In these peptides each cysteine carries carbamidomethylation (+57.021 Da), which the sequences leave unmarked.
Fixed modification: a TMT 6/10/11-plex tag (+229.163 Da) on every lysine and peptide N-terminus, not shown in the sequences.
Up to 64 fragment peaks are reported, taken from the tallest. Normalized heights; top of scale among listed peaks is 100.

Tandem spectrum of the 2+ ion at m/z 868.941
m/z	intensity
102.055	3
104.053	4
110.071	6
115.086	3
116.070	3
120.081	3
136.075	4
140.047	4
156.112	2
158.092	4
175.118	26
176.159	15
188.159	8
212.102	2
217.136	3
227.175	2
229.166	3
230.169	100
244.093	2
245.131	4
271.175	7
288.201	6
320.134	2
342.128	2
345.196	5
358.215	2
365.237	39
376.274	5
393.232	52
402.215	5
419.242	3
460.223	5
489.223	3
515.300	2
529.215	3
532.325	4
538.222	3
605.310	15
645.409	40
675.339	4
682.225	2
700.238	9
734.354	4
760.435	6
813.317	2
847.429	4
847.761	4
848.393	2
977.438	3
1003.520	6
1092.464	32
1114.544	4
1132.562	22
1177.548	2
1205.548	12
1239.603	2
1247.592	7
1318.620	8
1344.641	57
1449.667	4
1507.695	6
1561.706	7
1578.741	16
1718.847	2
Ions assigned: 175.118: y1 +R; 288.201: y2 +L; 419.242: y3 +M; 532.325: y4 +L; 645.409: y5 +I; 760.435: y6 +D; 1003.520: y8 +NE; 1132.562: y9 +E; 1247.592: y10 +D; 1344.641: y11 +P; 393.232: b1 +Y; 605.310: b3 +PD; 734.354: b4 +E; 848.393: b5 +N; 977.438: b6 +E; 1092.464: b7 +D; 1205.548: b8 +I; 1318.620: b9 +L; 1449.667: b10 +M; 158.092: y1-NH3; 271.175: y2-NH3; 402.215: y3-NH3; 515.300: y4-NH3; 1114.544: y9-H2O; 365.237: a1; 1177.548: a8; 217.136: int. LM-CO; 227.175: int. IL; 244.093: int. EN; 245.131: int. LM; 342.128: int. PDE; 358.215: int. ILM; 700.238: int. PDENED; 102.055: E immonium; 104.053: M immonium; 136.075: Y immonium; 230.169: intact tag
Plausible peptides:
* YPDENEDILMLR (secure, 99%)
PTMs: only the fixed ones
Molecular formula: C73[13C]4H122N17[15N]O25S
Theoretical neutral mass: 1735.8654 Da
Cleavages seen: 11 of 11
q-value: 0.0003
Protein: Dynein axonemal heavy chain 7 (NEMVEDRAFT_v1g161999, A7RRR2)
Order not fixed by the main ion series: none

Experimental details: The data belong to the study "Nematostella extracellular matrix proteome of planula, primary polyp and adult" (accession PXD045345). The sample comes from Nematostella vectensis. Conditions of this sample: material: decellularized mesoglea (extracellular matrix). The peptides come from proteins digested with trypsin. Spectrometer: Q Exactive.